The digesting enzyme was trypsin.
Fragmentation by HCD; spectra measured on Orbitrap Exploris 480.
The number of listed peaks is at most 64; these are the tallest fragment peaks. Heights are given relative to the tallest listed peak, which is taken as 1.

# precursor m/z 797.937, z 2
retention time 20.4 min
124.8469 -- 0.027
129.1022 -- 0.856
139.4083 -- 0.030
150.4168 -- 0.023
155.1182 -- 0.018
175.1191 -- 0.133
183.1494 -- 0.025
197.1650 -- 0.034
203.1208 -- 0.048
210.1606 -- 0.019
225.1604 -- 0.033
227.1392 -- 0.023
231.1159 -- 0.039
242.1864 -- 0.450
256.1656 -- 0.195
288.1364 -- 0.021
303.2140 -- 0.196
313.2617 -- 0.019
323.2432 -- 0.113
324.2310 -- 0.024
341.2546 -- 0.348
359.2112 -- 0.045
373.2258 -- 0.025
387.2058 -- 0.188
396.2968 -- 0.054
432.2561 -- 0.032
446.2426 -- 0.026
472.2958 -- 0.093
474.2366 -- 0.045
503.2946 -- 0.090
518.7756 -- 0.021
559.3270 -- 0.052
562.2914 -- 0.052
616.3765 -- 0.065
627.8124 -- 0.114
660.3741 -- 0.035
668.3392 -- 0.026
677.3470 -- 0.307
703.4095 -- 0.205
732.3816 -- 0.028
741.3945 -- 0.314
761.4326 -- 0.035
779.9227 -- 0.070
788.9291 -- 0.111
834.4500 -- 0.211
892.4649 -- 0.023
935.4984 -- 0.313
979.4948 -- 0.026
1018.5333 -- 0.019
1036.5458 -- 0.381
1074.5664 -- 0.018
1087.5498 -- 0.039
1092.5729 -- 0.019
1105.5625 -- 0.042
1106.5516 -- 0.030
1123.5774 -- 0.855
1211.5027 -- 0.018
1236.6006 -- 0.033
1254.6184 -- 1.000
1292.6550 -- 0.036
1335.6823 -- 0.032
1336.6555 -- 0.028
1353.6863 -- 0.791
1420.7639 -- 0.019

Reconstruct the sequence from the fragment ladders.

A precursor at m/z 797.937 with charge 2+ means a neutral mass of 1593.859 Da.

y series, read from the C-terminus, starting from water plus a proton (19.018):
y1 175.1191: +156.1013 = R
y2 303.2140: +128.0949 = K
y3 432.2561: +129.0421 = E
y4 503.2946: +71.0385 = A
y5 616.3765: +113.0819 = L/I
y6 703.4095: +87.0330 = S
y7 834.4500: +131.0405 = M
y8 935.4984: +101.0484 = T
y9 1036.5458: +101.0474 = T
y10 1123.5774: +87.0316 = S
y11 1254.6184: +131.0410 = M
y12 1353.6863: +99.0679 = V
Step from the final y ion to the whole peptide (MH+): 241.18 = a gap that fits K + L/I (order open)

b ions read from the N-terminal end; the starting point is a proton (1.007):
b2 242.1864: +241.1791 = a gap that fits K + L/I (order open)
b3 341.2546: +99.0682 = V
b4 472.2958: +131.0412 = M
b5 559.3270: +87.0312 = S
b6 660.3741: +101.0471 = T
b8 892.4649: +232.0908 = a gap that fits M + T (order open)
b9 979.4948: +87.0299 = S
b10 1092.5729: +113.0781 = L/I
b12 1292.6550: +200.0821 = a gap that fits A + E (order open)
b13 1420.7639: +128.1089 = K
MH+ minus water minus the last b ion: 156.09 = R

What the steps support is <241.1791>VMSTTMSLAEKR; they leave the rest open. Leu and Ile weigh the same, so both are written L.

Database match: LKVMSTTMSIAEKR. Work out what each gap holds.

- LK: calculated 241.179, observed 241.1791
Total: 1593.858 Da calculated, 1593.859 Da from the precursor.

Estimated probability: 99%
Matched peaks: 175.1191 y1 | 303.2140 y2 | 432.2561 y3 | 503.2946 y4 | 616.3765 y5 | 703.4095 y6 | 834.4500 y7 | 935.4984 y8 | 1036.5458 y9 | 518.7756 y9²⁺ | 1123.5774 y10 | 562.2914 y10²⁺ | 1254.6184 y11 | 627.8124 y11²⁺ | 1353.6863 y12 | 677.3470 y12²⁺ | 741.3945 y13²⁺ | 242.1864 b2 | 341.2546 b3 | 472.2958 b4 | 559.3270 b5 | 660.3741 b6 | 892.4649 b8 | 979.4948 b9 | 1092.5729 b10 | 1292.6550 b12 | 1420.7639 b13 | 1018.5333 y9-H2O | 1105.5625 y10-H2O | 1106.5516 y10-NH3 | 1236.6006 y11-H2O | 1335.6823 y12-H2O | 1336.6555 y12-NH3 | 668.3392 y12-H2O²⁺ | 225.1604 b2-NH3 | 323.2432 b3-H2O | 324.2310 b3-NH3 | 1074.5664 b10-H2O | 313.2617 a3 | 788.9291 precursor-H2O²⁺ | 203.1208 int VM-CO | 231.1159 int VM | 359.2112 int KVM | 446.2426 int KVMS